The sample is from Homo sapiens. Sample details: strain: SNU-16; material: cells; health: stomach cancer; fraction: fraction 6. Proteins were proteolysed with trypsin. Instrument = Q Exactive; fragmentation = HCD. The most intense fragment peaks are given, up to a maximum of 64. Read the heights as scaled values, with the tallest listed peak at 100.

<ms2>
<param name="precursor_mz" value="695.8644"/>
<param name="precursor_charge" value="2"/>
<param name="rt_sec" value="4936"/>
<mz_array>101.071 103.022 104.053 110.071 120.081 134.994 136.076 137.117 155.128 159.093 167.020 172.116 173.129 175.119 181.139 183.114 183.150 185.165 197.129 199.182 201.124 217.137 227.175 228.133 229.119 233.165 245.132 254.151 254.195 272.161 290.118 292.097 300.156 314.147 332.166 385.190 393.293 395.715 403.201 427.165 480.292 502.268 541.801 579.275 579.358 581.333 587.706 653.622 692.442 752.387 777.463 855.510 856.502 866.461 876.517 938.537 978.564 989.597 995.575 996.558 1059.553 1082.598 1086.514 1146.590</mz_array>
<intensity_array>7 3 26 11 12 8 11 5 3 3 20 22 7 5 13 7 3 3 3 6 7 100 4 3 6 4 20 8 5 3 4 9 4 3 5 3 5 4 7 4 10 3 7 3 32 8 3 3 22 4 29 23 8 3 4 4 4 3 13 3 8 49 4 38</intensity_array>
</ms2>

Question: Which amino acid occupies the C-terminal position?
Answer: R, arginine.

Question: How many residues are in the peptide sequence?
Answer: 12 residues long.

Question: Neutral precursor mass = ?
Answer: It is 1389.714 Da, since (m/z − 1.00728) × 2 gives that value.

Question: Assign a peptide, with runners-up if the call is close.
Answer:
#1 MISGM(+15.99)YLGEIVR(+6.02) 99%

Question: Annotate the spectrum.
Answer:
- 217.137: a2
- 1082.598: y10-CH4SO
- 1146.590: y10
- 579.358: y5
- 104.053: imm. M
- 855.510: y7
- 692.442: y6
- 245.132: b2
- 181.139: y1
- 136.076: imm. Y
- 292.097: internal SGM(+15.99)
- 1059.553: y9
- 183.114: internal IS-H2O
- 201.124: internal IS
- 173.129: internal IS-CO
- 332.166: b3
- 393.293: y3
- 938.537: y8-CH4SO
- 300.156: internal LGE